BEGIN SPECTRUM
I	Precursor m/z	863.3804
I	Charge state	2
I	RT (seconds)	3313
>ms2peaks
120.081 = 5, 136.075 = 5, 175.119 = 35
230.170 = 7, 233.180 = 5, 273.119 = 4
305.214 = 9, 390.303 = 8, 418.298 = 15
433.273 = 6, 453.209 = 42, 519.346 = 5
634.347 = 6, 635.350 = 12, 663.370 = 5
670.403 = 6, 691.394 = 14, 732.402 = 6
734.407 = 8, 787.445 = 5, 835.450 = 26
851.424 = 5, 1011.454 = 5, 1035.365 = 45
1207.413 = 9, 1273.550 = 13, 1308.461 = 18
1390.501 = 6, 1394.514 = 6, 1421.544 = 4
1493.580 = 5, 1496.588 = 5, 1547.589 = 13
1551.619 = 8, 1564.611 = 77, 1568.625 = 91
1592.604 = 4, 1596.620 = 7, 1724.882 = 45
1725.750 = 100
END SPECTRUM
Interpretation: [TMTpro]-LTGDC[Carbamidomethyl]C[Carbamidomethyl]FDYDR (prob. 0.99)
Error: +0.2 ppm
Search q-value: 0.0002
Neutral mass: 1724.746 Da
Residues whose order the peaks leave open: G3-D4, F7-D8, Y9-D10
Labelled peaks: [(175.119, "y1"), (453.209, "y3"), (1035.365, "y7"), (1207.413, "y9"), (1308.461, "y10"), (418.298, "b1"), (519.346, "b2"), (691.394, "b4"), (851.424, "b5"), (1011.454, "b6"), (1273.550, "b8"), (273.119, "y2-NH3"), (390.303, "a1"), (1725.750, "precursor"), (120.081, "immonium F"), (136.075, "immonium Y"), (305.214, "cleaved tag")]

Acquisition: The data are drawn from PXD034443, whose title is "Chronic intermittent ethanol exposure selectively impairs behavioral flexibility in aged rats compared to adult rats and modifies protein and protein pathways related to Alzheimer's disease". The sample analysed here came from Rattus norvegicus. The peptides result from digestion with trypsin. Tandem mass spectra were obtained on Q Exactive HF.